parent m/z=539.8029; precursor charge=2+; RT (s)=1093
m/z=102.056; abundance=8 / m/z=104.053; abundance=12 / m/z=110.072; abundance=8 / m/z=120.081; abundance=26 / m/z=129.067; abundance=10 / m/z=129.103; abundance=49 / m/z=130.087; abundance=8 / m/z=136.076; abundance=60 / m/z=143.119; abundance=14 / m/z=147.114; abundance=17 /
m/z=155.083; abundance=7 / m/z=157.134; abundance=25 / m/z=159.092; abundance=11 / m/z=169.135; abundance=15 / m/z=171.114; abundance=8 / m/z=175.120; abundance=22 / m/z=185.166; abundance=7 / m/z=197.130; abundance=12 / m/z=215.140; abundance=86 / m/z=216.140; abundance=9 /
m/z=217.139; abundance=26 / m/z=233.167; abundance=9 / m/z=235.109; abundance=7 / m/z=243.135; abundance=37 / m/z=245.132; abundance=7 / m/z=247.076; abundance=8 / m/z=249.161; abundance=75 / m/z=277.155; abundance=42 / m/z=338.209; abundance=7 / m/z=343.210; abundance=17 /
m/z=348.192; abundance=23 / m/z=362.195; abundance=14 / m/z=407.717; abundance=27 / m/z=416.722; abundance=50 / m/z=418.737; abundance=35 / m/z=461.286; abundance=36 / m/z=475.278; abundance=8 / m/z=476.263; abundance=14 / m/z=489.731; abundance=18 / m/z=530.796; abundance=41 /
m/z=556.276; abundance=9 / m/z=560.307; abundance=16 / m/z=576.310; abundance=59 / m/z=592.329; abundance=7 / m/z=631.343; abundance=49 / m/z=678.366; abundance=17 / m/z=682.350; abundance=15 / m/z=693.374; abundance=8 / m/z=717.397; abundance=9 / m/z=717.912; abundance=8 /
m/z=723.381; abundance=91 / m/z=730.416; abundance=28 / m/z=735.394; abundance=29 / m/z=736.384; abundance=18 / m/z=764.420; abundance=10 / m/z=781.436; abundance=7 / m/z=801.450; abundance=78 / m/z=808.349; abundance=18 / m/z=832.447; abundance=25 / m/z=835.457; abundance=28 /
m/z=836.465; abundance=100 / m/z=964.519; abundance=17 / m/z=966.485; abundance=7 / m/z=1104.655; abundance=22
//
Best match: EILFDSKAR
How sure: high
PTMs: none
Elemental formula: C48H79N13O15
Mass error: +8.7 ppm
Bonds covered: 6 of 8
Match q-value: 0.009
Protein match: Chaperonin GroEL (groL, A0A4V0YRB5)
Order not fixed by the main ion series: S6-A8
Marked peaks:
102.056: a1
120.081: immonium F
175.120: y1
215.140: a2
243.135: b2
338.209: b3-H2O
362.195: y6²⁺
418.737: y7²⁺
461.286: y4
475.278: y8²⁺
530.796: parent-H2O²⁺
576.310: y5
723.381: y6
836.465: y7

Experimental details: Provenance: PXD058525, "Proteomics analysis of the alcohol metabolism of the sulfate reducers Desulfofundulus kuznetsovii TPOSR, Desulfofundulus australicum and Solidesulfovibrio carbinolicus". Conditions of this sample: material: cells; genotype: wild type; treatment: electron donor: methanol; dose: 20 mM; medium: sulfate basal medium with cobalt and vitamin B12; time: mid-exponential phase. Digestion protease: trypsin. The measurements used Orbitrap Exploris 480 as the mass spectrometer and HCD for fragmentation.